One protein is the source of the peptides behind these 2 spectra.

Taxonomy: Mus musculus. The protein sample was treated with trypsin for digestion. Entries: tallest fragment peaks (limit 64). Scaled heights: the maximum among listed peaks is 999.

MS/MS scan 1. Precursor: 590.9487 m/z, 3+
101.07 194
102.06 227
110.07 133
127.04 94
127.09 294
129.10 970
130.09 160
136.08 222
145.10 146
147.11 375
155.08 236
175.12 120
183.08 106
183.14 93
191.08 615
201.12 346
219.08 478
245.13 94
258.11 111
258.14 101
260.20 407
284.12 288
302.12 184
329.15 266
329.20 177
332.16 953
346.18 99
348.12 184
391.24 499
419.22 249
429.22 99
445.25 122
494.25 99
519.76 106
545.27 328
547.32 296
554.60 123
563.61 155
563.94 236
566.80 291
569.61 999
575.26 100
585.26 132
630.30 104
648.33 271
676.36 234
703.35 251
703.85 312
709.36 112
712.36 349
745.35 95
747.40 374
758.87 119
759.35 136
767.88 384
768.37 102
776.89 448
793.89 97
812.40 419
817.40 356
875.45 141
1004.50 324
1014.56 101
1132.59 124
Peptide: M[+15.9949]AEQYKEQAEKGNTK
Estimated confidence: very high
Fragment ions:
101.07 → Q immonium
102.06 → E immonium
129.10 → y1-H2O
130.09 → y1-NH3
136.08 → Y immonium
147.11 → y1
155.08 → b2-CH4SO
191.08 → a2
219.08 → b2
258.11 → int. EQ
258.14 → int. KE
284.12 → b3-CH4SO
348.12 → b3
419.22 → y4
429.22 → y8-H2O++
494.25 → y9-NH3++
547.32 → y5
566.80 → y10++
569.61 → precursor-CH4SO+++
648.33 → y11++
676.36 → y6
703.35 → y12-H2O++
703.85 → y12-NH3++
712.36 → y12++
747.40 → y7
767.88 → y13-H2O++
768.37 → y13-NH3++
776.89 → y13++
812.40 → y14++
875.45 → y8
1004.50 → y9
1132.59 → y10

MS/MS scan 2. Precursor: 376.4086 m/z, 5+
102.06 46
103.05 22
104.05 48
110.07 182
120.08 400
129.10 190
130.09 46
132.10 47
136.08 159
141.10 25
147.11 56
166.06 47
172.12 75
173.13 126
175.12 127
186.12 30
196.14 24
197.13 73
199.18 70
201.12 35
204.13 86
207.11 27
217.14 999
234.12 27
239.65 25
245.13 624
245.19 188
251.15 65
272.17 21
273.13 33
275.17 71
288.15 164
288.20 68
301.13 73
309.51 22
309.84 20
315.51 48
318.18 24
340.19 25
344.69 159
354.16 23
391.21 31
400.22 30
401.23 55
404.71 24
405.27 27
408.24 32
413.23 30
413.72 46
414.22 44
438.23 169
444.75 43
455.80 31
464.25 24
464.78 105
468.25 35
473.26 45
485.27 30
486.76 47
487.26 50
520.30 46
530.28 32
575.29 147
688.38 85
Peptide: QLKDKTEFSIIHYAGK
Estimated confidence: very high
Fragment ions:
102.06 → E immonium
110.07 → H immonium
120.08 → F immonium
129.10 → y1-H2O
130.09 → y1-NH3
136.08 → Y immonium
147.11 → y1
186.12 → y2-H2O
204.13 → y2
275.17 → y3
288.15 → y5++
344.69 → y6++
401.23 → y7++
413.23 → b7-H2O++
413.72 → b7-NH3++
438.23 → y4
444.75 → y8++
468.25 → b4-NH3
485.27 → b4
486.76 → b8-H2O++
487.26 → b8-NH3++
530.28 → b9-H2O++
575.29 → y5
688.38 → y6

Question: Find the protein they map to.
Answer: Myosin-11 (Myh11, O08638).